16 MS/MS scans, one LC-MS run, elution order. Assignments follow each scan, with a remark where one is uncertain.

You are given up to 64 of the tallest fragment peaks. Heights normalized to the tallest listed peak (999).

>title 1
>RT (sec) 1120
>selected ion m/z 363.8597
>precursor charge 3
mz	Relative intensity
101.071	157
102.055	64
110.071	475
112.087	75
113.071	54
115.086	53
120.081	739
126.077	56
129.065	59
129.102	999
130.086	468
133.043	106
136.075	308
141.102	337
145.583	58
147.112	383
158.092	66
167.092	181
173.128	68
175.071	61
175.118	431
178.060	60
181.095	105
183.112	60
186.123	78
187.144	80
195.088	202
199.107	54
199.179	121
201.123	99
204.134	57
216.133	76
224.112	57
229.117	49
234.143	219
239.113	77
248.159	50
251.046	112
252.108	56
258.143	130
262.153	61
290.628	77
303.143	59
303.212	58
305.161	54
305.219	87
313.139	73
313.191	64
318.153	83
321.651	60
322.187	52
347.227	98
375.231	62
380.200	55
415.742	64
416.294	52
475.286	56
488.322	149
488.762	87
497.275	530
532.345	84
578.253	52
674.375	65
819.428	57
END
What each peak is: [(147.112, "y1"), (234.143, "y2"), (347.227, "y3"), (186.123, "b2"), (380.200, "b3"), (321.651, "b5^2"), (129.102, "y1-H2O"), (130.086, "y1-NH3"), (216.133, "y2-H2O"), (313.139, "b5-NH3^2"), (110.071, "Imm-H"), (120.081, "Imm-F")]
Top candidate: KGH[+57.0215]FDTLSK
Confidence in the match: 40%
Other contenders: K[+57.0215]GHFDTLSK (confidence 20%); [+57.0215]-KGHFDTLSK (confidence 10%)
The fragments leave the site open.

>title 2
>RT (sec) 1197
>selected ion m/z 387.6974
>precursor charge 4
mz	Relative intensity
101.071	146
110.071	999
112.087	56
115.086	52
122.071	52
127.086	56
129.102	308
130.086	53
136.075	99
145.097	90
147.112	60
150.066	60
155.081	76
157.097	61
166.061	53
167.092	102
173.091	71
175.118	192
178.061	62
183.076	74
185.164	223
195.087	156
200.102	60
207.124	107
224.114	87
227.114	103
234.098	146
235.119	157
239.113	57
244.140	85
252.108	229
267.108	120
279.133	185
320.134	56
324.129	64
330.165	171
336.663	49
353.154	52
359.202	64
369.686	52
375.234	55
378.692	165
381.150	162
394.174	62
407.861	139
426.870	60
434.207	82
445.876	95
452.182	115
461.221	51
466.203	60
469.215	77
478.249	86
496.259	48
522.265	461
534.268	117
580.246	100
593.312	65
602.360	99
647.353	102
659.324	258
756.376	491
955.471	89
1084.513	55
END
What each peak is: [(359.202, "y3"), (522.265, "y4"), (659.324, "y5"), (330.165, "y5^2"), (756.376, "y6"), (378.692, "y6^2"), (478.249, "b11^3"), (369.686, "y6-H2O^2"), (101.071, "Imm-Q"), (110.071, "Imm-H"), (112.087, "Imm-R-NH3"), (136.075, "Imm-Y")]
Top candidate: HLIQNWPHYRSP
Confidence in the match: 60%

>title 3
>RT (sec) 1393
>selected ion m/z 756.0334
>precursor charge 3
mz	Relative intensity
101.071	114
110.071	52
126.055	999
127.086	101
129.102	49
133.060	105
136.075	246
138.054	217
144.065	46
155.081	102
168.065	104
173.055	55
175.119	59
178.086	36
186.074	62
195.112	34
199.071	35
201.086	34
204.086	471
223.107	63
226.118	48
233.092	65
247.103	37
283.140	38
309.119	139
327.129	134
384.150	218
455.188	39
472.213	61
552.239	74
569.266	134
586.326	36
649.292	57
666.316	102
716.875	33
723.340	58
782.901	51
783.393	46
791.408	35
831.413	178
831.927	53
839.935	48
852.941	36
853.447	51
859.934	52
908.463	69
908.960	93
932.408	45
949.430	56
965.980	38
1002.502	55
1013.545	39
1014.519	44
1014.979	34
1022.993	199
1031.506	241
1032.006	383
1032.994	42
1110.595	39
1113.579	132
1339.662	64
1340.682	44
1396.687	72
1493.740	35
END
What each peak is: [(175.119, "y1"), (908.960, "y18^2"), (1031.506, "y21^2"), (569.266, "b12^2"), (932.408, "b20^2"), (586.326, "y5-NH3"), (1022.993, "y21-NH3^2"), (101.071, "Imm-Q"), (110.071, "Imm-H"), (1032.006, "y21^2+i")]
Top candidate: TTGSTSGRQSSSTAAHGSSDILR selected as M+2
Confidence in the match: 60%

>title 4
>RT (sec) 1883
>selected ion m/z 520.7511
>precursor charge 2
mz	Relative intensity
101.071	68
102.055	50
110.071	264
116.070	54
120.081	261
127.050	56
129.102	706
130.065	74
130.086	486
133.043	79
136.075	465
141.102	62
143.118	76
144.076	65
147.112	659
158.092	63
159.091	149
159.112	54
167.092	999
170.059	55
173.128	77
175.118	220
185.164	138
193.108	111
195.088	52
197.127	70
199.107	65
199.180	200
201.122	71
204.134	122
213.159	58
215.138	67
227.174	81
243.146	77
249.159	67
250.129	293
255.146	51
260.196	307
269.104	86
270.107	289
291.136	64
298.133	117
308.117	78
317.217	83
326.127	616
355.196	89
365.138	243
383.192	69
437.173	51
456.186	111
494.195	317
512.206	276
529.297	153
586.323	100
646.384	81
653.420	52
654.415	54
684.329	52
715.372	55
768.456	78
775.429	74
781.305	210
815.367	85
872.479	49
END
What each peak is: [(147.112, "y1"), (260.196, "y2"), (529.297, "y5"), (715.372, "y6"), (326.127, "b2"), (512.206, "b3"), (781.305, "b6"), (129.102, "y1-H2O"), (130.086, "y1-NH3"), (308.117, "b2-H2O"), (494.195, "b3-H2O"), (167.092, "a1"), (298.133, "a2"), (270.107, "internal PGD"), (383.192, "internal PGDI"), (456.186, "internal WPGD"), (110.071, "Imm-H"), (159.091, "Imm-W")]
Top candidate: H[+57.0215]MWPGDIK
Confidence in the match: 55%
Other contenders: [+57.0215]-HMWPGDIK (confidence 30%)
The fragments leave the site open.

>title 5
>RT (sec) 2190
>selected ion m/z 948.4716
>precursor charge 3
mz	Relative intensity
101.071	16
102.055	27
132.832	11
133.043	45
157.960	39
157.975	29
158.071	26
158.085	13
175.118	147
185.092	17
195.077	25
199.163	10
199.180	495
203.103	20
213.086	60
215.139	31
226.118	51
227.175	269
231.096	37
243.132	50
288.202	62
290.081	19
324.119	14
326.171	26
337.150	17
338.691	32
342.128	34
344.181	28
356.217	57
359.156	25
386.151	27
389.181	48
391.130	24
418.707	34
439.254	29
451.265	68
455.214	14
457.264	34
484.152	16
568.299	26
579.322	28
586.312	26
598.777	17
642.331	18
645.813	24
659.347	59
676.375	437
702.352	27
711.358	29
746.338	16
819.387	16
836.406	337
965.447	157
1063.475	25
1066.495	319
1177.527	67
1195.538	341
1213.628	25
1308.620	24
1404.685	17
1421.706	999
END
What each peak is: nothing assigned
Top candidate: no confident match

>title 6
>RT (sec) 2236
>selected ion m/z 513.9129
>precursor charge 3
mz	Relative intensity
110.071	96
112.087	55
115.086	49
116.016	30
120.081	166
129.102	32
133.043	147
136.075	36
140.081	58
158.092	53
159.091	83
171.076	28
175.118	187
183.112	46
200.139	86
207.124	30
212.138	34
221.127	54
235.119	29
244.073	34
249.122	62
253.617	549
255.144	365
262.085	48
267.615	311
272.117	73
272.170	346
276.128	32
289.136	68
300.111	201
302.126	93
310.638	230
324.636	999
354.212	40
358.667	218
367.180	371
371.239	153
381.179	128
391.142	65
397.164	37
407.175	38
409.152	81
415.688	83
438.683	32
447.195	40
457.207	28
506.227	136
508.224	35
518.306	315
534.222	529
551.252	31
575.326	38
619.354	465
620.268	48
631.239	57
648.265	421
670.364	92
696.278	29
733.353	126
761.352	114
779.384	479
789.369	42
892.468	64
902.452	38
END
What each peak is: nothing assigned
Top candidate: unassigned

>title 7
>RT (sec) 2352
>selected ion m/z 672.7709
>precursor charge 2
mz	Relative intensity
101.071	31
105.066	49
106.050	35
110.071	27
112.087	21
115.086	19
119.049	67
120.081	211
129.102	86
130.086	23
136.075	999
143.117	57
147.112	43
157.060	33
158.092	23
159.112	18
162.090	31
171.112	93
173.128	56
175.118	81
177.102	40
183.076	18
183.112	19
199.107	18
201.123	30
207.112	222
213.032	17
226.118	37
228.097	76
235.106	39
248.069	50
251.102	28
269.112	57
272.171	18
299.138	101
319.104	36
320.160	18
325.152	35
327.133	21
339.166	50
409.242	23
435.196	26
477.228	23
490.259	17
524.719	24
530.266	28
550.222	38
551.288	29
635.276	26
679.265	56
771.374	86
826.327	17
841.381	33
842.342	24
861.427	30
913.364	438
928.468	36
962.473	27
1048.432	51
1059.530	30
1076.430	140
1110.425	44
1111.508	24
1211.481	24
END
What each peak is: [(106.050, "y1"), (269.112, "y2"), (1110.425, "y8"), (235.106, "b2"), (635.276, "b5"), (913.364, "b7"), (1076.430, "b8"), (251.102, "y2-H2O"), (207.112, "a2"), (1048.432, "a8"), (299.138, "internal YY-CO"), (327.133, "internal YY"), (435.196, "internal DRY"), (550.222, "internal DRYD"), (112.087, "Imm-R-NH3"), (120.081, "Imm-F"), (136.075, "Imm-Y")]
Top candidate: SFEDRYDYYS
Confidence in the match: 98%
Molecular formula: C61H77N13O22
Error: -2.5 ppm
Cleavage: one end was not made by the enzyme

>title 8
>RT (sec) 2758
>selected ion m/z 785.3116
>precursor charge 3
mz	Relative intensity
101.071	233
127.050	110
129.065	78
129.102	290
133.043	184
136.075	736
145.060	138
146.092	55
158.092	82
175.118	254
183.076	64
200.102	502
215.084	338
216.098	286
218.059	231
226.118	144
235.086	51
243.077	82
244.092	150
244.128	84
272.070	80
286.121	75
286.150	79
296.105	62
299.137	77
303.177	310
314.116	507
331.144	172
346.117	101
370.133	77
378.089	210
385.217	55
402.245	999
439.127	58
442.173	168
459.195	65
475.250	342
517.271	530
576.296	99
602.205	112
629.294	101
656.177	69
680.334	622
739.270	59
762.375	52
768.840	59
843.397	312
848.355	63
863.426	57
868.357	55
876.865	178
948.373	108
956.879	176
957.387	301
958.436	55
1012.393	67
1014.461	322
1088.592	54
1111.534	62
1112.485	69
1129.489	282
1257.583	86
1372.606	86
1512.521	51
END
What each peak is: [(175.118, "y1"), (303.177, "y3"), (402.245, "y4"), (517.271, "y5"), (680.334, "y6"), (843.397, "y7"), (1014.461, "y9"), (1129.489, "y10"), (1257.583, "y11"), (629.294, "y11^2"), (1372.606, "y12"), (848.355, "y14^2"), (876.865, "y15^2"), (956.879, "y16^2"), (1012.393, "y17^2"), (331.144, "b3"), (442.173, "b4"), (602.205, "b5"), (158.092, "y1-NH3"), (286.150, "y3-NH3"), (385.217, "y4-NH3"), (868.357, "y15-NH3^2"), (948.373, "y16-NH3^2"), (133.043, "a1"), (101.071, "internal GA-CO"), (129.065, "internal GA"), (183.076, "internal AQ[-17.0265]"), (218.059, "internal C[+57.0215]G"), (244.128, "internal DK"), (272.070, "internal Q[-17.0265]C[+57.0215]"), (378.089, "internal C[+57.0215]GC[+57.0215]"), (439.127, "internal C[+57.0215]YD"), (136.075, "Imm-Y"), (957.387, "y16^2+i")]
Top candidate: C[+57.0215]VAQ[-17.0265]C[+57.0215]GC[+57.0215]YDKDGNYYDVGAR
Confidence in the match: 70%

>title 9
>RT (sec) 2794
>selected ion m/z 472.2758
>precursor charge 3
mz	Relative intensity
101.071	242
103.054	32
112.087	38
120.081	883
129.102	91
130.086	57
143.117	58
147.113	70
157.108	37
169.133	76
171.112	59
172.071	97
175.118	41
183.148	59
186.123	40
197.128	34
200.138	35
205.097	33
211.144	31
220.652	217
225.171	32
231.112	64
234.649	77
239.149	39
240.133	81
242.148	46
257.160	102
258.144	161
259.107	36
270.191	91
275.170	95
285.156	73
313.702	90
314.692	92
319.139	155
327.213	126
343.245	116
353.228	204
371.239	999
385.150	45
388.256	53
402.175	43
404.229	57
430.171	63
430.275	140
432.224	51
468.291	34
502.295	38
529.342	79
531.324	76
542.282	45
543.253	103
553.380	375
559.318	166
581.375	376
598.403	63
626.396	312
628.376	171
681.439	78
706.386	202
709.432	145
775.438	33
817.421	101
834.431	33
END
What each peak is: [(147.113, "y1"), (275.170, "y2"), (388.256, "y3"), (502.295, "y4"), (559.318, "y5"), (706.386, "y6"), (270.191, "b2"), (371.239, "b3"), (186.123, "b3^2"), (468.291, "b4"), (234.649, "b4^2"), (581.375, "b5"), (709.432, "b6"), (129.102, "y1-H2O"), (130.086, "y1-NH3"), (257.160, "y2-H2O"), (258.144, "y2-NH3"), (817.421, "y7-NH3"), (353.228, "b3-H2O"), (343.245, "a3"), (553.380, "a5"), (681.439, "a6"), (172.071, "internal GN"), (183.148, "internal PL-CO"), (205.097, "internal FG"), (211.144, "internal PL"), (242.148, "internal LQ"), (285.156, "internal GNL"), (319.139, "internal FGN"), (432.224, "internal FGNL"), (101.071, "Imm-Q"), (112.087, "Imm-R-NH3"), (120.081, "Imm-F")]
Top candidate: RLTPLQFGNLQK
Confidence in the match: 99%
Molecular formula: C64H107N19O17
Error: -2.6 ppm
Cleavage: one end was not made by the enzyme

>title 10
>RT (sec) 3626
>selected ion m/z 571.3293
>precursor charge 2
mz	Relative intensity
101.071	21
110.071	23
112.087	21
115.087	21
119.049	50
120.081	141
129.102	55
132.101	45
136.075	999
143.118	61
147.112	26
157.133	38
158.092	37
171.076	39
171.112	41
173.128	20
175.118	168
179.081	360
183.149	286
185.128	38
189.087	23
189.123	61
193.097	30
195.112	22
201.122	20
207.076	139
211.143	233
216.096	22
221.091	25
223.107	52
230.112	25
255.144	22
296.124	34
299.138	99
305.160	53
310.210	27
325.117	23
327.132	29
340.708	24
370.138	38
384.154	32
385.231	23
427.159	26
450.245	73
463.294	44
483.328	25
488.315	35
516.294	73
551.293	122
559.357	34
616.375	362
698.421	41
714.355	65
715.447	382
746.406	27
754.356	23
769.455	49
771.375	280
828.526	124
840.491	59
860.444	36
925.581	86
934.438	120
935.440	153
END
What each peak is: nothing assigned
Top candidate: no confident match

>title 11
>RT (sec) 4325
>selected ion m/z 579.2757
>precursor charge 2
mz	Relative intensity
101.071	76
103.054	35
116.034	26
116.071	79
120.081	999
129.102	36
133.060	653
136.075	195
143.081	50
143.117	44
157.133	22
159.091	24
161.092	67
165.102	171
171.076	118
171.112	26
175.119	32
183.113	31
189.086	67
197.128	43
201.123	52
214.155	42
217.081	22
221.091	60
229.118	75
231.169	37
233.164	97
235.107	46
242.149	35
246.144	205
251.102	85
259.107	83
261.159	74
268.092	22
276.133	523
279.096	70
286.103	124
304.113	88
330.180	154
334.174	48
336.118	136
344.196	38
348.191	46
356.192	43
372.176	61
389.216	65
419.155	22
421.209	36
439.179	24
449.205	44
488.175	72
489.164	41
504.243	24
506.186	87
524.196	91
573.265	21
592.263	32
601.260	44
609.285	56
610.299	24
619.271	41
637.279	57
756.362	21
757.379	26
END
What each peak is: [(133.060, "y1"), (246.144, "y2"), (189.086, "b2"), (304.113, "b3"), (524.196, "b5"), (637.279, "b6"), (116.034, "y1-NH3"), (229.118, "y2-NH3"), (356.192, "y3-H2O"), (504.243, "y4-NH3"), (171.076, "b2-H2O"), (286.103, "b3-H2O"), (506.186, "b5-H2O"), (619.271, "b6-H2O"), (161.092, "a2"), (609.285, "a6"), (143.117, "internal GI-CO"), (171.112, "internal GI"), (214.155, "internal QI-CO"), (217.081, "internal TD"), (221.091, "internal YG"), (233.164, "internal IF-CO"), (242.149, "internal QI"), (251.102, "internal DY-CO"), (261.159, "internal IF"), (276.133, "internal FQ"), (279.096, "internal DY"), (334.174, "internal YGI"), (336.118, "internal DYG"), (389.216, "internal IFQ"), (449.205, "internal DYGI"), (101.071, "Imm-Q"), (120.081, "Imm-F"), (136.075, "Imm-Y")]
Top candidate: STDYGIFQIN
Confidence in the match: 99%
Molecular formula: C52H76N12O18
Error: -2.8 ppm
Cleavage: one end was not made by the enzyme

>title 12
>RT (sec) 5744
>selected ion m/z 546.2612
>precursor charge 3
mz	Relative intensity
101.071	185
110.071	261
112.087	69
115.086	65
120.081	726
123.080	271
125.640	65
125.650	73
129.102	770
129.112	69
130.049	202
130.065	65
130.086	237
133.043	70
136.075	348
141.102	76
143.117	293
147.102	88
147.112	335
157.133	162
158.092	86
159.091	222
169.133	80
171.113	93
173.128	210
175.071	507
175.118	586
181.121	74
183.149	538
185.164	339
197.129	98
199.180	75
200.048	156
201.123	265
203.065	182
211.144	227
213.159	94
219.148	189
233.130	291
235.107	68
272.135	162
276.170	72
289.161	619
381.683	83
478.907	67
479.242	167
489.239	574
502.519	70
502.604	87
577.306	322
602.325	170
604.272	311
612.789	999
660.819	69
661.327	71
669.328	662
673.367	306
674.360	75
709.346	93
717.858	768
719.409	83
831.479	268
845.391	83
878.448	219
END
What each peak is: nothing assigned
Top candidate: no peptide assigned

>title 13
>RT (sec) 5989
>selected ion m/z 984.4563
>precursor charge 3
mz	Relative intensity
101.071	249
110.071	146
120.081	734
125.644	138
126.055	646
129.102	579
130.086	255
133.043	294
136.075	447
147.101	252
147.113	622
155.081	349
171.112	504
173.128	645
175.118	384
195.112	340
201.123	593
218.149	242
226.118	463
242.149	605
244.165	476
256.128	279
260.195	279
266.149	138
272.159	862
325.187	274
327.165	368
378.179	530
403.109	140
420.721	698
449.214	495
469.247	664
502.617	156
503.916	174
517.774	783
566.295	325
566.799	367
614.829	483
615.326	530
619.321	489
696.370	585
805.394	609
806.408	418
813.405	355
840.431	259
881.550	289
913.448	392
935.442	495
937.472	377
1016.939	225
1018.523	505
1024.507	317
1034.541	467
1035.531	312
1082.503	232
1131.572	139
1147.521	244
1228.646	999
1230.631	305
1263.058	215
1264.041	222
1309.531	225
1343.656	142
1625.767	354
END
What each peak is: [(175.118, "y1"), (226.118, "b2"), (325.187, "b3"), (1034.541, "y8-H2O"), (1016.939, "y18-NH3^2"), (101.071, "Imm-Q"), (110.071, "Imm-H"), (120.081, "Imm-F"), (133.043, "Imm-C(cam)"), (136.075, "Imm-Y")]
Top candidate: PQVYSTLLNSGC[+57.0215]QGGEHAAC[+57.0215]FTELRR
Confidence in the match: 45%

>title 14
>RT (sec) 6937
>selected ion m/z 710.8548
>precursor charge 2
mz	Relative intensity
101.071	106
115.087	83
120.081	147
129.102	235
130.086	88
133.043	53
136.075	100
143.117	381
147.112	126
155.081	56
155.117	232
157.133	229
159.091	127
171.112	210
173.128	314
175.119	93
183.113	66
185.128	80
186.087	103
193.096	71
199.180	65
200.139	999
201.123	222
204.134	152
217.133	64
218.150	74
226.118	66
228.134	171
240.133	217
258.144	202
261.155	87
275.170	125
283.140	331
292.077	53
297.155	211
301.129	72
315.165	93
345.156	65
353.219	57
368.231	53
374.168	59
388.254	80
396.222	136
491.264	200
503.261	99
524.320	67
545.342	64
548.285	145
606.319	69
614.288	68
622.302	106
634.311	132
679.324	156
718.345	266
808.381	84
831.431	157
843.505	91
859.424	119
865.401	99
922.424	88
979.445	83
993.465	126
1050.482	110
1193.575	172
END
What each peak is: [(147.112, "y1"), (218.150, "y2"), (491.264, "y4"), (622.302, "y5"), (808.381, "y6"), (922.424, "y7"), (993.465, "y8"), (1193.575, "y10"), (228.134, "b2"), (315.165, "b3"), (129.102, "y1-H2O"), (130.086, "y1-NH3"), (201.123, "y2-NH3"), (297.155, "b3-H2O"), (200.139, "a2"), (345.156, "internal C[+57.0215]LA"), (133.043, "Imm-C(cam)"), (159.091, "Imm-W")]
Top candidate: [+57.0215]-GISLANWMC[+57.0215]LAK
Confidence in the match: 65%
Other contenders: GISLANWM[+57.0215]C[+57.0215]LAK (confidence 5%)
The fragments leave the site open.

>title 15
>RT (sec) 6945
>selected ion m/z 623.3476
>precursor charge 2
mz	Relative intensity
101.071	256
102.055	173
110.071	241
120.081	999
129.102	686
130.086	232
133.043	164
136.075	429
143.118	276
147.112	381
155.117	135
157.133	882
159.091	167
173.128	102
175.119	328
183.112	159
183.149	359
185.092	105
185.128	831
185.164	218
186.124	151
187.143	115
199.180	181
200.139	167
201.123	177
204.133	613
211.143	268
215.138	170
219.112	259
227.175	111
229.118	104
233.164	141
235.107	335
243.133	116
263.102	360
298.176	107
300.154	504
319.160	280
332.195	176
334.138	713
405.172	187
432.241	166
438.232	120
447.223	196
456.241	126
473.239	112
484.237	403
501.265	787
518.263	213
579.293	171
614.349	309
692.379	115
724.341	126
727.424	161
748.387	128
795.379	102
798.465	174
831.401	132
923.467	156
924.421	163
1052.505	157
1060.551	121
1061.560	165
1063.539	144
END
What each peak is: nothing assigned
Top candidate: no peptide assigned

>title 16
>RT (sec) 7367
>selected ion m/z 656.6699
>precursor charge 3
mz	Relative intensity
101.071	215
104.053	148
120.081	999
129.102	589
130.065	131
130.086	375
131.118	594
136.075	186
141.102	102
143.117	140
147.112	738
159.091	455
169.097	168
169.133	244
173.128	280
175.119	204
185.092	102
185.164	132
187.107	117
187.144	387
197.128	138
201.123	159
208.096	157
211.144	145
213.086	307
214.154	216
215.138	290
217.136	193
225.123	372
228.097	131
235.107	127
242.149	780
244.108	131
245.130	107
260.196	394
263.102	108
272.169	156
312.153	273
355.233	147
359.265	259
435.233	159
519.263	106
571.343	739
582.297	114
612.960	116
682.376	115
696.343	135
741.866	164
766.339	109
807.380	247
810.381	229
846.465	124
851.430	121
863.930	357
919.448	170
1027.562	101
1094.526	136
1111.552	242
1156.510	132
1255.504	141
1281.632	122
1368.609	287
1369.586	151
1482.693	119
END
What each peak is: nothing assigned
Top candidate: no reliable match

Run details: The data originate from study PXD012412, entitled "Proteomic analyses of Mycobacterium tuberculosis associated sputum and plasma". Species listed for the study: Mycobacterium tuberculosis and Homo sapiens. Sample details: extract: FASP tryptic digest. Digestion of the proteins employed trypsin. Setup: Q Exactive, HCD.